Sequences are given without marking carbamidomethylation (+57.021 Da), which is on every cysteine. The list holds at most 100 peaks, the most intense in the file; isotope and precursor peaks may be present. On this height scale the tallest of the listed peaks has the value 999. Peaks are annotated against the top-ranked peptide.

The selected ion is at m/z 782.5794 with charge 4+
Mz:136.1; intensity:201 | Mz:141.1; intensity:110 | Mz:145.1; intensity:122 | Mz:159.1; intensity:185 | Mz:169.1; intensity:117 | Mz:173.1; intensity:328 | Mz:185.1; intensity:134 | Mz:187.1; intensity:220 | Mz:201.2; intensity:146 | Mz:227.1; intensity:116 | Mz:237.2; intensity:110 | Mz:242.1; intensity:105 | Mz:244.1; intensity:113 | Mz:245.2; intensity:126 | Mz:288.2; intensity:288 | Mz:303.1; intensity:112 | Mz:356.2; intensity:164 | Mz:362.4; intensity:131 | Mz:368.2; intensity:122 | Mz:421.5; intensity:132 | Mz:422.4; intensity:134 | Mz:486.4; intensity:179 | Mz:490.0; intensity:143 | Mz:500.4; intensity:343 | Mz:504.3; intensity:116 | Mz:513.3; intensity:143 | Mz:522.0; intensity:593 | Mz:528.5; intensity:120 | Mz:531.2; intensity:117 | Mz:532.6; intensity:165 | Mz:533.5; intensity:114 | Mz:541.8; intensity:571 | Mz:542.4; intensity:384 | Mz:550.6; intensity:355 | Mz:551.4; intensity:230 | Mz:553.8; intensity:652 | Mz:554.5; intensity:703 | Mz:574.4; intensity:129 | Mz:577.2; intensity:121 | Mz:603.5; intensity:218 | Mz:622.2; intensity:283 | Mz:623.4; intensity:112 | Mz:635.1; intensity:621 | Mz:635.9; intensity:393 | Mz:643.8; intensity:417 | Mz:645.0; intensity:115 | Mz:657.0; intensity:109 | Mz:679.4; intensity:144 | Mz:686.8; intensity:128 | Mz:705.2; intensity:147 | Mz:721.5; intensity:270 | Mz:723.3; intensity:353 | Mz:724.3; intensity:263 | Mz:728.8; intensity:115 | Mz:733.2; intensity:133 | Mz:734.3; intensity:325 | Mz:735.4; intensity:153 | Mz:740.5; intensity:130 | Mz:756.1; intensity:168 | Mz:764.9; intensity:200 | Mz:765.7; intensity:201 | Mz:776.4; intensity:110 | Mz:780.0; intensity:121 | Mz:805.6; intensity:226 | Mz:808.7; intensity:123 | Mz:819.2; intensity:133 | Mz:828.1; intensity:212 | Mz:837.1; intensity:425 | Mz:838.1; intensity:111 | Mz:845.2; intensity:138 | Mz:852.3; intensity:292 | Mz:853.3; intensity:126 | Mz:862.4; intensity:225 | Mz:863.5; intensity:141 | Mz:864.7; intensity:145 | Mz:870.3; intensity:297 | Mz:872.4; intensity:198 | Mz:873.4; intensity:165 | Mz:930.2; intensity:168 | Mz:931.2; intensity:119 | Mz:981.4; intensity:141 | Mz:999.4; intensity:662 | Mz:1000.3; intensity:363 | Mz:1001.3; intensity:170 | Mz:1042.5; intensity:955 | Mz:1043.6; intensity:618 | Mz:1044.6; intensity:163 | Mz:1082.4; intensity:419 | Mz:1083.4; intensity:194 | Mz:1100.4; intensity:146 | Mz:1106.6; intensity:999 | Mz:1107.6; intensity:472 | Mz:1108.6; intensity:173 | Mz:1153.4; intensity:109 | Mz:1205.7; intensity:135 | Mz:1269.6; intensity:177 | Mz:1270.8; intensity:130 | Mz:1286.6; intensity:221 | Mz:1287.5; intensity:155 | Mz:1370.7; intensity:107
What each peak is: 303.1 [y2], 574.4 [y5], 734.3 [y6], 862.4 [y7], 1106.6 [y9], 553.8 [y9^2], 1269.6 [y10], 1370.7 [y11], 721.5 [y12^2], 764.9 [y13^2], 808.7 [y14^2], 837.1 [y15^2], 872.4 [y16^2], 227.1 [b2-H3PO4], 622.2 [b5-H3PO4], 723.3 [b6-H3PO4], 362.4 [b6-H3PO4^2], 999.4 [b8-H3PO4], 500.4 [b8-H3PO4^2], 1100.4 [b9-H3PO4], 550.6 [b9-H3PO4^2], 643.8 [b11-H3PO4^2], 679.4 [b12-H3PO4^2], 870.3 [b7-H3PO4 or b16-H2O^2], 930.2 [y17^2 or b17^2], 136.1 [immonium Y], 735.4 [y6 iso1], 863.5 [y7 iso1], 1000.3 [b8-H3PO4 iso1], 1107.6 [y9 iso1], 1270.8 [y10 iso1]
Interpretation: [Acetyl]-S[Phospho]DEEHTFETADAGSSATYPM[Oxidation]QCSALRK
Confidence: more likely than not
Alternatives: [Acetyl]-SDEEHT[Phospho]FETADAGSSATYPM[Oxidation]QCSALRK - less likely
Taxon: Saccharomyces cerevisiae

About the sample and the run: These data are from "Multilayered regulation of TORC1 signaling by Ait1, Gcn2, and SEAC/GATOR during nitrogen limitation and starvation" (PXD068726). The sample under study is from Saccharomyces cerevisiae. The study examines how the TORC1 regulators Ait1, Gcn2 and SEAC/GATOR tune TORC1 signalling in budding yeast as cells shift from glutamine to proline medium and then to complete nitrogen starvation. Phosphoproteomics, with total protein measured from the enrichment flow-through, is compared across mutant strains and nitrogen conditions. Proteins reduced/alkylated (TCEP, iodoacetamide), digested with LysC then trypsin, C18 desalted, phosphopeptides enriched with Ti(IV)-IMAC (flow-through kept for total protein); label-free LC-MS/MS on Orbitrap Fusion Lumos. Proteins were cut into peptides with trypsin. Data acquired on Orbitrap Fusion Lumos. Fragment tolerance: 0.5 m/z.